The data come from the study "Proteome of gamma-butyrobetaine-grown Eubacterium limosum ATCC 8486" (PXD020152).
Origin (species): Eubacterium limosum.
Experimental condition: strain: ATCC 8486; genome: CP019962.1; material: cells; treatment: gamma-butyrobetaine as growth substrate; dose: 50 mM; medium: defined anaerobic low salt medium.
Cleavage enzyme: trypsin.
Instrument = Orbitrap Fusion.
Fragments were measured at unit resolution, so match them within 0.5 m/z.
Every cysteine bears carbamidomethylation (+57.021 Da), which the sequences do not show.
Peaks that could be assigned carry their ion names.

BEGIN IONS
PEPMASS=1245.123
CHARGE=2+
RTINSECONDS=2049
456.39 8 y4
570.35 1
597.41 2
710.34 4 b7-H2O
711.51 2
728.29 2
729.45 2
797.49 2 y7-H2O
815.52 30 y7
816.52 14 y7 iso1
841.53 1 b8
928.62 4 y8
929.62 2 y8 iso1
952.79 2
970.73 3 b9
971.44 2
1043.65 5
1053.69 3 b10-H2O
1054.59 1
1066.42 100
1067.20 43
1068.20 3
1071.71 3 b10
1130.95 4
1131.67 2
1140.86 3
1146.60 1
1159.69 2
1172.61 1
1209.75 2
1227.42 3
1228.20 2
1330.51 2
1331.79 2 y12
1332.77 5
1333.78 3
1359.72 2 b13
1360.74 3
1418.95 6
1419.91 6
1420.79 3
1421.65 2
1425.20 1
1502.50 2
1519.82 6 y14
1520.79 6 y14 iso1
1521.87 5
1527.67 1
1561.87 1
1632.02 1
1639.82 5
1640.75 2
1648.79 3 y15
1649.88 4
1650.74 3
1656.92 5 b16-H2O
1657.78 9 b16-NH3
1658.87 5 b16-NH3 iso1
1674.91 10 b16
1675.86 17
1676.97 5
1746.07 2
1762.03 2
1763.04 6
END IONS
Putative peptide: EQAASQILETSSNSDLPFDPIVK
ID confidence: 90%
Intensity explained: 31%; Bond coverage: 8 of 22; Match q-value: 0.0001; Neutral mass: 2488.231 Da